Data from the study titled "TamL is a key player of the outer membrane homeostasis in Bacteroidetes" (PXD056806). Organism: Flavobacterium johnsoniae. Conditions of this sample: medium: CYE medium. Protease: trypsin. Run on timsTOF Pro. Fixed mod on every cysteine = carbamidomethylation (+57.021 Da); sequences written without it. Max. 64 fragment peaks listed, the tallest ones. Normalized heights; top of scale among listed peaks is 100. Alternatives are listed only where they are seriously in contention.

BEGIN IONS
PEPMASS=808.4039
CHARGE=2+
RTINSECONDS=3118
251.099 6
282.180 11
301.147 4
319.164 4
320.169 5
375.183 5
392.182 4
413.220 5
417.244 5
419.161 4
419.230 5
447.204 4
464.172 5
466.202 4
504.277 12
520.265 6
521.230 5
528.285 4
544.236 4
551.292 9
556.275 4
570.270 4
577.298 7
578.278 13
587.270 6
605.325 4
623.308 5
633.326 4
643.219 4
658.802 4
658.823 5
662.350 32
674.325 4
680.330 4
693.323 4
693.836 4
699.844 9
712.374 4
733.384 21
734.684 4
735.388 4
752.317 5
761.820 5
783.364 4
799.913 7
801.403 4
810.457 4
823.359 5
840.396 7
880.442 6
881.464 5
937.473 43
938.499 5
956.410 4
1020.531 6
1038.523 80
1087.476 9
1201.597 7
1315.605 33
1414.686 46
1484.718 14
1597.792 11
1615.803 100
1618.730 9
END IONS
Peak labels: y_4 at 417.244, y_5 at 504.277, y_6 at 605.325, y_7 at 662.350, y_8 at 733.384, y_9 at 880.442, y_10 at 937.473, y_11 at 1038.523, y_12 at 1201.597, y_13 at 1315.605, y_14 at 1414.686, b_5 at 577.298, y_11-H2O at 1020.531, y_15-NH3 at 1484.718, b_3-H2O at 282.180
Sequence: ISVNYTGFAGTSQAAK with an M+1 precursor (prob. 0.55); alternatively ISVN(+0.98)YTGFAGTSQAAK (prob. 0.30); alternatively none of these (prob. 0.15)
Either deamidation, or the instrument picked a heavier isotope.
Organism: Flavobacterium johnsoniae; Observed mass: 1614.793 Da (M+1 peak)